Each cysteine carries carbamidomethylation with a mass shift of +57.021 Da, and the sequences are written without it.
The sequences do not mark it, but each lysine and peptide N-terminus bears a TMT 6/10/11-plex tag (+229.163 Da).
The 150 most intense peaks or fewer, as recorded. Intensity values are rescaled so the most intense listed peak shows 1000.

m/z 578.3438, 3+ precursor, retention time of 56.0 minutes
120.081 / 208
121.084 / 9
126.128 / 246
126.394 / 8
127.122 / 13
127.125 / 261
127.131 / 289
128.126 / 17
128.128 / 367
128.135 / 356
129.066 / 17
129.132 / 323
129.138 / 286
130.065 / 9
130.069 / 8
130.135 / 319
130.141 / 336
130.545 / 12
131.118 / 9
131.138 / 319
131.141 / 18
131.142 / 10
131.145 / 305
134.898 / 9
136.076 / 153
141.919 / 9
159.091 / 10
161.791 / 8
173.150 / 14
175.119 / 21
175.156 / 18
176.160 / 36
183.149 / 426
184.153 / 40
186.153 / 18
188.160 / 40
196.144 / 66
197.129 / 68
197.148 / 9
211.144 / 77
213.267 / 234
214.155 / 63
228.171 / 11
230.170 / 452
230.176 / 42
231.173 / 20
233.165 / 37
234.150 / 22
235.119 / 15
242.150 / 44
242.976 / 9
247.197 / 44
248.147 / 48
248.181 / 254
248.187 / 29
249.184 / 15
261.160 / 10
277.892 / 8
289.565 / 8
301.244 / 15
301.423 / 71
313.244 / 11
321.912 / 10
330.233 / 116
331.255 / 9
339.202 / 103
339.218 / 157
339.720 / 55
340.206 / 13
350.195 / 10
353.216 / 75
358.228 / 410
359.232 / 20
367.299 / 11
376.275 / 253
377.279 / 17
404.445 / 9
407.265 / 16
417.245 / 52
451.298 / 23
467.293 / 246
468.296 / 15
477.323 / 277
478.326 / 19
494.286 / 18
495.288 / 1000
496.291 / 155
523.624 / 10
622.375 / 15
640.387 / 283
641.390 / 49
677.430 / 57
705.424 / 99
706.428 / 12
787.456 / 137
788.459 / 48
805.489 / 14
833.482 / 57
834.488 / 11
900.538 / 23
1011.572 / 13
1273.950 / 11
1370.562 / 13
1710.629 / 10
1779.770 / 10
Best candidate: QHPIQIFYTK (secure)
PTMs: only the fixed ones | Molecular formula: C77[13C]8H131N17[15N]2O19 | Calculated monoisotopic mass: 1732.0078 Da | Share of listed intensity explained: 85% | Source protein: ATP-dependent RNA helicase DHX33 (Dhx33, Q80VY9) | Location: 246-255 | Neutral mass: 1732.010 Da | Residues the ladder does not order: P3-I4
Peak labels: [(376.275, "y1 +K"), (477.323, "y2 +T"), (640.387, "y3 +Y"), (787.456, "y4 +F"), (900.538, "y5 +I"), (358.228, "b1 +Q"), (495.288, "b2 +H"), (248.147, "b2 2+"), (705.424, "b4 +PI"), (353.216, "b4 2+"), (833.482, "b5 +Q"), (417.245, "b5 2+"), (622.375, "y3-H2O"), (1011.572, "y6-NH3"), (330.233, "a1"), (467.293, "a2"), (677.430, "a4"), (805.489, "a5"), (183.149, "PI-CO internal"), (211.144, "PI internal"), (214.155, "IQ-CO internal"), (233.165, "IF-CO internal"), (235.119, "HP internal"), (242.150, "IQ internal"), (261.160, "IF internal"), (339.202, "PIQ internal"), (120.081, "F immonium"), (136.076, "Y immonium"), (230.170, "intact tag"), (126.128, "tag reporter"), (127.122, "tag reporter"), (127.125, "tag reporter"), (127.131, "tag reporter"), (128.126, "tag reporter"), (128.128, "tag reporter"), (128.135, "tag reporter"), (129.132, "tag reporter"), (129.138, "tag reporter"), (130.135, "tag reporter"), (130.141, "tag reporter"), (131.138, "tag reporter"), (131.141, "tag reporter"), (131.142, "tag reporter"), (131.145, "tag reporter"), (121.084, "F immonium 13C"), (184.153, "PI-CO internal 13C"), (231.173, "intact tag 13C"), (340.206, "PIQ internal 13C"), (359.232, "b1 13C"), (377.279, "y1 13C"), (468.296, "a2 13C"), (478.326, "y2 13C"), (496.291, "b2 13C"), (641.390, "y3 13C"), (706.428, "b4 13C"), (788.459, "y4 13C"), (834.488, "b5 13C")]

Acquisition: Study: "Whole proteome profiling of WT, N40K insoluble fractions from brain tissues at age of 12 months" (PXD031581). The specimen is from Mus musculus. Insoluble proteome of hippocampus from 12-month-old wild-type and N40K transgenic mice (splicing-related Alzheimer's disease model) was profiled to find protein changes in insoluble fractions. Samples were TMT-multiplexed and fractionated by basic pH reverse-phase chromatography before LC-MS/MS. Conditions of this sample: run type: fraction series; material: hippocampus; time: 12 months of age; extract: RIPA-insoluble fraction (8 M urea, 2% SDS); tmt mix: wild type and N40K transgenic; fraction: 30. Enzyme used for proteolysis: trypsin. Recorded with HCD fragmentation (instrument: Q Exactive HF).